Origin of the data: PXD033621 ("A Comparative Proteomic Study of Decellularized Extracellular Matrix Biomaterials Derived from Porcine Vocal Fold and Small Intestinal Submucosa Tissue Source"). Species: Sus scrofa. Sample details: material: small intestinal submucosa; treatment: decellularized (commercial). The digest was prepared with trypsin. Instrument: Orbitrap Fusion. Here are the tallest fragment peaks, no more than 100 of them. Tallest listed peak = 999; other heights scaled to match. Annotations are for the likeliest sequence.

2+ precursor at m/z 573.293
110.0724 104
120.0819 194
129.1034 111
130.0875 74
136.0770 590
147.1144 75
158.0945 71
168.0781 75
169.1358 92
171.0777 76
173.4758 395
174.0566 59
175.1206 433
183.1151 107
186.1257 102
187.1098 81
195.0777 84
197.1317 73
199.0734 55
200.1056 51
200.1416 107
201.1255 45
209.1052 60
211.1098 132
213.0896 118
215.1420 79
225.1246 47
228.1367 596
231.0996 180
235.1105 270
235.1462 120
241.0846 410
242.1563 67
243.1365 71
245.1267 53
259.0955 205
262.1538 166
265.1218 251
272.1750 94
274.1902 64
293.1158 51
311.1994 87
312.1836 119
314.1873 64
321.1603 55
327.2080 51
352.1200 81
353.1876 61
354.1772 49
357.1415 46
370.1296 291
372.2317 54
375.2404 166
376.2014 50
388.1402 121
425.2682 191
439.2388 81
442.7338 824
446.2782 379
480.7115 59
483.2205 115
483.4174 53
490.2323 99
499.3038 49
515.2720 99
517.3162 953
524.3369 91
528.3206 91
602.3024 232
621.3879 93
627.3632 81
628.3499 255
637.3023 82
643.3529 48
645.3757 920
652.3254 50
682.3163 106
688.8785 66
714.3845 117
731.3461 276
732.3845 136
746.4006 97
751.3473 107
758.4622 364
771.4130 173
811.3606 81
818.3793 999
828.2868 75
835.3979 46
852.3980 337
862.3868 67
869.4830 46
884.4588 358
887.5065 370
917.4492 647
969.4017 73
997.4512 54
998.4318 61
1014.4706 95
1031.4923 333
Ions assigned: 175.1206 y1 | 262.1538 y2 | 375.2404 y3 | 446.2782 y4 | 517.3162 y5 | 645.3757 y6 | 758.4622 y7 | 887.5065 y8 | 259.0955 b2 | 388.1402 b3 | 158.0945 y1-NH3 | 245.1267 y2-NH3 | 499.3038 y5-H2O | 627.3632 y6-H2O | 628.3499 y6-NH3 | 314.1873 y6-H2O²⁺ | 241.0846 b2-H2O | 370.1296 b3-H2O | 682.3163 b6-H2O | 231.0996 a2
Ranked matches:
1. EEELQAALSR (99%)
Observed mass: 1144.571 Da
Order not shown by the fragments: none